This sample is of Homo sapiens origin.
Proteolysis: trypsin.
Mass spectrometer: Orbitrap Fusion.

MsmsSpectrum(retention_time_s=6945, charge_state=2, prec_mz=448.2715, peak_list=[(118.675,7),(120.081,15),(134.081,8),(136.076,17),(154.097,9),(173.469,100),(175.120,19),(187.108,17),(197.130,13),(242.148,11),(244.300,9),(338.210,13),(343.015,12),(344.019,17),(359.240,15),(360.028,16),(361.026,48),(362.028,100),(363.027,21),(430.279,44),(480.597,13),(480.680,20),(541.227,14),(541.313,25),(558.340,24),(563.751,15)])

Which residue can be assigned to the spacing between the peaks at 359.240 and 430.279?
That is a gap of 71.039, so it matches alanine (A) (residue mass 71.037).

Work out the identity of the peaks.
175.120 -> y1; 197.130 -> a2; 338.210 -> b3; 359.240 -> y3; 430.279 -> y4; 541.313 -> y5-NH3; 558.340 -> y5

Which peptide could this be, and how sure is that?
1) [Gln->pyro-Glu]-QLLQAALR (high)

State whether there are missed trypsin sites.
Count: 0.

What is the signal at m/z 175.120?
mz=175.120; ion=y1; description=the last residue (R), charge 1+